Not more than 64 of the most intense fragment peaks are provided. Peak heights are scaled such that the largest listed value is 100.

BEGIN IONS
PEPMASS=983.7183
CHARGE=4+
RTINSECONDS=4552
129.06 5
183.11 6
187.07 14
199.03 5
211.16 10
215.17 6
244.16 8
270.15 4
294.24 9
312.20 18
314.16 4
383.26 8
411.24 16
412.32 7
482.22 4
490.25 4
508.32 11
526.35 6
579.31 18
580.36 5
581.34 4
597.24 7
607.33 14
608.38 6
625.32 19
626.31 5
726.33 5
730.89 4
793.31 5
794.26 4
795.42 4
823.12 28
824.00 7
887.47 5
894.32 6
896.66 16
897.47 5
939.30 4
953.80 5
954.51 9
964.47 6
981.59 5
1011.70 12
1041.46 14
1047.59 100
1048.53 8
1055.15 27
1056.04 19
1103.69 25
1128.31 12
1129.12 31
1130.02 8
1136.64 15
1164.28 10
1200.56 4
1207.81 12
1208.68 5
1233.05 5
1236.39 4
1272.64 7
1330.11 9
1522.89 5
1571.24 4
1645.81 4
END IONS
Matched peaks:
| m/z | ion |
|---|---|
| 244.16 | y2 |
| 730.89 | y14 2+ |
| 823.12 | y16 2+ |
| 896.66 | y17 2+ |
| 1011.70 | y19 2+ |
| 1055.15 | y20 2+ |
| 1164.28 | y22 2+ |
| 1047.59 | y30 3+ |
| 215.17 | b2 |
| 312.20 | b3 |
| 526.35 | b5 |
| 625.32 | b6 |
| 793.31 | b8 |
| 129.06 | y1-H2O |
| 482.22 | y5-H2O |
| 294.24 | b3-H2O |
| 508.32 | b5-H2O |
| 607.33 | b6-H2O |
| 187.07 | a2 or y3 2+ |
| 1041.46 | y30-H2O 3+ or y30-NH3 3+ |
| 1207.81 | y23 2+ or y35 3+ |
| 608.38 | b6-H2O M+1 |
| 626.31 | b6 M+1 |
Leading candidate: TLPTLVPAPPSAEDESAFSDDFPSSLDEDSKEGGAKPK
Probability correct: 90%
Theoretical neutral mass: 3930.8535 Da
Backbone bonds with an ion: 12 of 37
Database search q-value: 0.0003
Protein's organism: Mus musculus
Observed mass: 3930.844 Da
Residues whose order the peaks leave open: T1-L2, T4-L5, P7-A8, P9-S16, A17-F18, P23-S24, S25-K36, P37-K38

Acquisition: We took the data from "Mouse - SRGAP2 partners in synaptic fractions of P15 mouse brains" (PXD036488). Sample species: Mus musculus. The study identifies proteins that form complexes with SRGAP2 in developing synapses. The protease here was trypsin. Acquired on Orbitrap Fusion with HCD. Fragment tolerance: 0.5 m/z.